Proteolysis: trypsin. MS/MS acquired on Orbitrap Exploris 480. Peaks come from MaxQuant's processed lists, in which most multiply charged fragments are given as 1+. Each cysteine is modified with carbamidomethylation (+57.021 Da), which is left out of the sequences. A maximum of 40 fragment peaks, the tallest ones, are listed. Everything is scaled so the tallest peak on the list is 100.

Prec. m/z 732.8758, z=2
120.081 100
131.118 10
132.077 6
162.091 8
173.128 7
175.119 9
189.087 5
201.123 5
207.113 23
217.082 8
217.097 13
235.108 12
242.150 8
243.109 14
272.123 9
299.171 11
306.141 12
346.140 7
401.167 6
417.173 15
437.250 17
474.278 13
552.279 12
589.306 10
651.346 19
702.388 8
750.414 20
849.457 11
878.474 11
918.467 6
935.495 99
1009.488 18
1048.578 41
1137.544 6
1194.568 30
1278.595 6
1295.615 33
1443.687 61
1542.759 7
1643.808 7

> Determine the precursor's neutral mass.
1463.737 Da, from (m/z − 1.00728) × 2.

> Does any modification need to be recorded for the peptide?
No.

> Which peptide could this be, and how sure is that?
SSNQLGQVVDYVR
Assignment confidence: confident, 99%

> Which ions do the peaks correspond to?
175.119 y1, 299.171 int. QLG, 417.173 b4, 437.250 y3, 552.279 y4, 651.346 y5, 750.414 y6, 878.474 y7, 918.467 y8-NH3, 935.495 y8, 1048.578 y9